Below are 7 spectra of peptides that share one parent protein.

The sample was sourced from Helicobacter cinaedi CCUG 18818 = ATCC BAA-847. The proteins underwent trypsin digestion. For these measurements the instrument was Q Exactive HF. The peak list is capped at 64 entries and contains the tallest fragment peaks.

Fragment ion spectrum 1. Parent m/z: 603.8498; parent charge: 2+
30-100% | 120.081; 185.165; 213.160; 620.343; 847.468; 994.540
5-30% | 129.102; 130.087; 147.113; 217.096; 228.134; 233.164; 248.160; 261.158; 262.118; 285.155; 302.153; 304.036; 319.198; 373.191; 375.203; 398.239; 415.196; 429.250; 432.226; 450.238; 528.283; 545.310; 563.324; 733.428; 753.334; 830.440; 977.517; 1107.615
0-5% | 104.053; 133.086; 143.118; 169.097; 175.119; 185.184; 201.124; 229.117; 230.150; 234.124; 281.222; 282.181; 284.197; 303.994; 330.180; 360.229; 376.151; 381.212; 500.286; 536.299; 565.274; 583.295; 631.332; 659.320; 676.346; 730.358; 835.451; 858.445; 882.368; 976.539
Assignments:
y1 +K	147.113
y2 +T	248.160
y3 +A	319.198
y4 +M	450.238
y5 +L	563.324
y6 +G	620.343
y7 +L	733.428
y8 +N	847.468
y9 +F	994.540
y10 +L	1107.615
b2 +VL	213.160
b3 +F	360.229
y1-H2O	129.102
y1-NH3	130.087
y2-H2O	230.150
y4-H2O	432.226
y5-H2O	545.310
y8-NH3	830.440
y9-NH3	977.517
a2	185.165
internal-NL	228.134
internal-LF-CO	233.164
internal-FN-CO	234.124
internal-LF	261.158
internal-FN	262.118
internal-LGL	284.197
internal-NLG	285.155
internal-GLM	302.153
internal-GLMA	373.191
internal-LFN	375.203
internal-NLGL	398.239
immonium M	104.053
immonium F	120.081
ID: VLFNLGLMATK
Confidence: near certain

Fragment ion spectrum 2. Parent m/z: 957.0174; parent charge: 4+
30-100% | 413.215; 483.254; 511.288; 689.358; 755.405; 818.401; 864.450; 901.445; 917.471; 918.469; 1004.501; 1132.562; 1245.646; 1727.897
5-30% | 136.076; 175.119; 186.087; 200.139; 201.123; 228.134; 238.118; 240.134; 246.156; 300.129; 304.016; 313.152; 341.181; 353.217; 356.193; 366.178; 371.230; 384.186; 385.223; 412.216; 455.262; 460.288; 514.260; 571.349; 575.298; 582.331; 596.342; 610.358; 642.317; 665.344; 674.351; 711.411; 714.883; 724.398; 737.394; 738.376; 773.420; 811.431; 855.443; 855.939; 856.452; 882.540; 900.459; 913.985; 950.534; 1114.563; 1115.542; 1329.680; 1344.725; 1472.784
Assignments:
y1 +R	175.119
y2 +A	246.156
y4 +TI	460.288
y6 +ND	689.358
y7 +E	818.401
y8 +V	917.471
y9 +S	1004.501
y10 +Q	1132.562
y11 +L	1245.646
y12 +V	1344.725
y14 +GA	1472.784
y17 +PSA	1727.897
y17(2+)	864.450
y18(2+) +V	913.985
b2 +GQ	186.087
b3 +N	300.129
b4 +I	413.215
b5 +T	514.260
b6 +Q	642.317
b7 +L	755.405
b8 +Y	918.469
b13	1329.680
y10-NH3	1115.542
y17-H2O(2+)	855.443
y17-NH3(2+)	855.939
b7-H2O	737.394
b7-NH3	738.376
b8-H2O	900.459
b8-NH3	901.445
internal-NI-CO	200.139
internal-VT	201.123
internal-NI	228.134
internal-PSAG	313.152
internal-PSGV	341.181
internal-QNI	356.193
internal-AVVT	371.230
internal-PSAGA	384.186
internal-PSAGAV	483.254
internal-PSGVAV	511.288
immonium Y	136.076
ID: GQNITQLYPSGVAVVTGLSLVPSAGAVLQSVENDTIAR
Confidence: near certain

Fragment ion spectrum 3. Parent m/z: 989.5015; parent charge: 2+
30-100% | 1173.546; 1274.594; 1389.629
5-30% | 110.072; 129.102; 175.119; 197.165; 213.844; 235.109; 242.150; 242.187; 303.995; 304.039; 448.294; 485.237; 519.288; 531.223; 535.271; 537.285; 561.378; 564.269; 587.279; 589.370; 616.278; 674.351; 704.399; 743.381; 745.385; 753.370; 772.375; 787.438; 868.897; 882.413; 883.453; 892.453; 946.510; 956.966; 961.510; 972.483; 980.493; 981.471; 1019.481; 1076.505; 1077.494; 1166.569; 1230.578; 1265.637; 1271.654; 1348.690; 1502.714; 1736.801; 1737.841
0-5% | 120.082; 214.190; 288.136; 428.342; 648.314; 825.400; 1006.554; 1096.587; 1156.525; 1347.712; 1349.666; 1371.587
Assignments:
y1 +R	175.119
y4 +TQM	535.271
y6 +AF	753.370
y7 +E	882.413
y8 +H	1019.481
y9 +G	1076.505
y10 +P	1173.546
y10(2+)	587.279
y11 +T	1274.594
y12 +D	1389.629
y13 +I	1502.714
y14(2+) +F	825.400
y15 +S	1736.801
y15(2+)	868.897
b2 +KI	242.187
b5 +SFI	589.370
b6 +D	704.399
b10	1096.587
y10-NH3	1156.525
y12-H2O	1371.587
b7-H2O	787.438
a2	214.190
a5	561.378
precursor-H2O(2+)	980.493
internal-SF	235.109
immonium H	110.072
immonium F	120.082
ID: KISFIDTPGHEAFTQMR
Confidence: near certain

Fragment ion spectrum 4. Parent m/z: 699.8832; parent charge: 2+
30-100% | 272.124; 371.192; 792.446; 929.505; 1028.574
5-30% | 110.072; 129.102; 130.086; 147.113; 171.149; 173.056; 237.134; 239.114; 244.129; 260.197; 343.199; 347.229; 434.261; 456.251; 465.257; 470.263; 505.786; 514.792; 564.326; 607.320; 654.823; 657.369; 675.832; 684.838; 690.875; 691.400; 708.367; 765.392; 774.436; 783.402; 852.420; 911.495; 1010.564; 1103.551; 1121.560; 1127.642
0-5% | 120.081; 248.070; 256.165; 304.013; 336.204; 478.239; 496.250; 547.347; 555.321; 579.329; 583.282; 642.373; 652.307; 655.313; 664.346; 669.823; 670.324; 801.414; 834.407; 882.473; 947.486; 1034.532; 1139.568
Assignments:
y1 +K	147.113
y2 +L	260.197
y3 +S	347.229
y4 +S	434.261
y5 +I	547.347
y7 +GS	691.400
y8 +T	792.446
y9 +H	929.505
y9(2+)	465.257
y10 +V	1028.574
y10(2+)	514.792
y11 +V	1127.642
y11(2+)	564.326
y13(2+) +GV	642.373
b2 +DG	173.056
b3 +V	272.124
b4 +V	371.192
b5 +V	470.263
b6 +H	607.320
b7 +T	708.367
b8 +G	765.392
b9 +S	852.420
b12 +ISS	1139.568
y1-H2O	129.102
y1-NH3	130.086
y8-H2O	774.436
y9-H2O	911.495
y9-H2O(2+)	456.251
y10-H2O	1010.564
y10-H2O(2+)	505.786
y11-H2O(2+)	555.321
b9-H2O	834.407
b10-H2O	947.486
b11-H2O	1034.532
b12-H2O	1121.560
a3	244.129
a4	343.199
a6	579.329
precursor-H2O(2+)	690.875
internal-VH	237.134
internal-HT	239.114
internal-GVV	256.165
internal-VVH	336.204
immonium H	110.072
ID: DGVVVHTGSISSLK
Confidence: near certain

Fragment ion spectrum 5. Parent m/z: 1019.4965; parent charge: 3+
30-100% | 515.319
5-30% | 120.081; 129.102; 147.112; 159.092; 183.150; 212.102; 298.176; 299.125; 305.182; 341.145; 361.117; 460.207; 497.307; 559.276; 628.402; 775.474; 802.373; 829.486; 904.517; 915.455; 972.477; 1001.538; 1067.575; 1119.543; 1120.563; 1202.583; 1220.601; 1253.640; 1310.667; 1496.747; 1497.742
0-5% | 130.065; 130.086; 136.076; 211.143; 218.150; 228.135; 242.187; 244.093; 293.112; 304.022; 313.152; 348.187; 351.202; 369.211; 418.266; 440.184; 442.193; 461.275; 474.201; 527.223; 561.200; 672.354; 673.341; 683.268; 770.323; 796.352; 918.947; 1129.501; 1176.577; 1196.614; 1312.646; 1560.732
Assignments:
y1 +K	147.112
y2 +A	218.150
y3 +S	305.182
y4 +I	418.266
y5 +P	515.319
y6 +I	628.402
y7 +F	775.474
y8 +E	904.517
y9 +Y	1067.575
y10 +E	1196.614
y11 +G	1253.640
y12 +G	1310.667
y13 +W	1496.747
y16(2+) +PNE	918.947
b2 +LK	242.187
b6	673.341
b7 +E	802.373
b8 +L	915.455
b9 +G	972.477
b10 +F	1119.543
b11 +T	1220.601
b14 +PNE	1560.732
y1-H2O	129.102
y1-NH3	130.086
y5-H2O	497.307
b11-H2O	1202.583
internal-IP-CO	183.150
internal-IP	211.143
internal-PN	212.102
internal-NE	244.093
internal-EY	293.112
internal-PIS	298.176
internal-TPN	313.152
internal-PNE	341.145
internal-AEC(cam)	361.117
internal-PISA	369.211
internal-YEF	440.184
internal-TPNE	442.193
internal-C(cam)AEL	474.201
internal-PNEW	527.223
immonium F	120.081
immonium Y	136.076
immonium W	159.092
y13 iso1	1497.742
ID: LKAEC(cam)AELGFTPNEWGGEYEFIPISAK
Confidence: near certain

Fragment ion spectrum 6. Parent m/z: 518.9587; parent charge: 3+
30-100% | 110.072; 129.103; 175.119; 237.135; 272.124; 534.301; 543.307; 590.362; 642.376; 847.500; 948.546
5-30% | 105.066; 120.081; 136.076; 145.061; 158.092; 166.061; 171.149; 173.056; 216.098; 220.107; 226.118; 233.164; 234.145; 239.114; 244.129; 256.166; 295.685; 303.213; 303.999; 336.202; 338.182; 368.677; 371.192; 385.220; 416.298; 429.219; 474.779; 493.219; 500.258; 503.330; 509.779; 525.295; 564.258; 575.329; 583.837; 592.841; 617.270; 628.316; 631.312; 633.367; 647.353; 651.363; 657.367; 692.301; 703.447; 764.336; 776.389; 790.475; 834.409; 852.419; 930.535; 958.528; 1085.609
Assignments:
y1 +R	175.119
y2 +K	303.213
y3 +L	416.298
y4 +S	503.330
y5 +S	590.362
y5(2+)	295.685
y6 +I	703.447
y7 +S	790.475
y8 +G	847.500
y9 +T	948.546
y9(2+)	474.779
y10 +H	1085.609
y10(2+)	543.307
y11(2+) +V	592.841
y12(2+) +V	642.376
b2 +DG	173.056
b3 +V	272.124
b4 +V	371.192
b9	852.419
y1-NH3	158.092
y9-H2O	930.535
y10-H2O(2+)	534.301
y11-H2O(2+)	583.837
y12-H2O(2+)	633.367
b9-H2O	834.409
a2	145.061
a3	244.129
internal-VH	237.135
internal-HT	239.114
internal-GVV	256.166
internal-VVH	336.202
internal-VHT	338.182
immonium H	110.072
ID: DGVVVHTGSISSLKR
Confidence: near certain

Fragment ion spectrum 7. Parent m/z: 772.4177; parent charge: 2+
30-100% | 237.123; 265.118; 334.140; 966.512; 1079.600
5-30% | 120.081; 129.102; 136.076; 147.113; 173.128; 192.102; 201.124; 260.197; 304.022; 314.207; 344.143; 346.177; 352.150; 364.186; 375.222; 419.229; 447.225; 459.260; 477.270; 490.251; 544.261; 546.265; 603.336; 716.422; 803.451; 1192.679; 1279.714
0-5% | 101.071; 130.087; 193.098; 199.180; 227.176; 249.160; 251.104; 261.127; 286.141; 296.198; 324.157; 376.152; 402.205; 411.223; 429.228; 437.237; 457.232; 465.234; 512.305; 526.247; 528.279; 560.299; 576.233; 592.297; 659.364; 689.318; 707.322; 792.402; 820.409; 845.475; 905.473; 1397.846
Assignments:
y1 +K	147.113
y2 +I	260.197
y3 +D	375.222
y4 +D	490.251
y5 +L	603.336
y6 +L	716.422
y7 +S	803.451
y8 +Y	966.512
y9 +I	1079.600
y10 +I	1192.679
y11 +S	1279.714
b2 +TY	265.118
b3 +S	352.150
b4 +I	465.234
y1-H2O	129.102
y1-NH3	130.087
b3-H2O	334.140
b4-H2O	447.225
a2	237.123
a3	324.157
a4	437.237
internal-SI-CO	173.128
internal-II-CO	199.180
internal-SI	201.124
internal-II	227.176
internal-YS	251.104
internal-SII-H2O	296.198
internal-SII	314.207
internal-LDD	344.143
internal-YSI-H2O	346.177
internal-YSI	364.186
internal-LLDD	457.232
internal-YSII	477.270
immonium Y	136.076
ID: TYSIIYSLLDDIK
Confidence: near certain

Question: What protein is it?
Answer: Translation initiation factor IF-2 (infB, A0AAI8MKP0).

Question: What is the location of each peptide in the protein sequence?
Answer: VLFNLGLMATK (329-339), KISFIDTPGHEAFTQMR (431-447), LKAECAELGFTPNEWGGEYEFIPISAK (502-528), GQNITQLYPSGVAVVTGLSLVPSAGAVLQSVENDTIAR (606-643), TYSIIYSLLDDIK (760-772), DGVVVHTGSISSLK (826-839), DGVVVHTGSISSLKR (826-840).

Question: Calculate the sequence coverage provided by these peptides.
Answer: Coverage 14% (121/882 residues).